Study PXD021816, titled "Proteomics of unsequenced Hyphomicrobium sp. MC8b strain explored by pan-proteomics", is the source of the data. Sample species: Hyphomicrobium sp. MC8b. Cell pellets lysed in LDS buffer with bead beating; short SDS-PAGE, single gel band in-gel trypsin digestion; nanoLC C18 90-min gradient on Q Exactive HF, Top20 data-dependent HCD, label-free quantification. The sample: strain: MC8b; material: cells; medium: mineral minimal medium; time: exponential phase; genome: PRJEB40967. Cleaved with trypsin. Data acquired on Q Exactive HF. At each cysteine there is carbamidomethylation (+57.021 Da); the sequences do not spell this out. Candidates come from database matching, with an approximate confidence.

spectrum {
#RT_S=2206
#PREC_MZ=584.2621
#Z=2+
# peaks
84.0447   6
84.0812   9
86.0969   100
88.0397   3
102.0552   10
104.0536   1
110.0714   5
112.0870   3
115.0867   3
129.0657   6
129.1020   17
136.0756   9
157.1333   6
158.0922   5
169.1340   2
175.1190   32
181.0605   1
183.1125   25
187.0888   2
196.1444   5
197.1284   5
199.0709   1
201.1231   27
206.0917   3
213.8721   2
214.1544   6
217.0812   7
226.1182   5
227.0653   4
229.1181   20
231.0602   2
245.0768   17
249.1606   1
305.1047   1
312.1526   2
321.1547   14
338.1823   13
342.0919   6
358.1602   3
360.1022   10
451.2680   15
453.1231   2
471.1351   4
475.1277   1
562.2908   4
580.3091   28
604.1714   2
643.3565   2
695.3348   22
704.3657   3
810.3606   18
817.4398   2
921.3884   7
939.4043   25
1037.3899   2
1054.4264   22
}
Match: IDEDDEIYR - secure
Modified residues: none | Elemental formula: C49H74N12O21 | Calculated mass: 1166.5091 Da | Precursor mass error: +0.4 ppm | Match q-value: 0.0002 | Protein match: Protein translocase subunit SecA (secA, N0B8Y0) | Measured neutral mass: 1166.510 Da | Residues whose order the peaks leave open: none
Ions assigned:
84.04	E-H2O immonium
86.10	L/I immonium
88.04	D immonium
102.06	E immonium
112.09	R-NH3 immonium
136.08	Y immonium
158.09	y1-NH3
175.12	y1
201.12	a2
217.08	internal DE-CO
227.07	internal DE-H2O
229.12	b2
231.06	internal DD
245.08	internal DE
321.15	y2-NH3
338.18	y2
342.09	internal DED-H2O
358.16	b3
360.10	internal DED
451.27	y3
475.13	internal DEDD
580.31	y4
695.33	y5
810.36	y6
921.39	y7-H2O
939.40	y7
1054.43	y8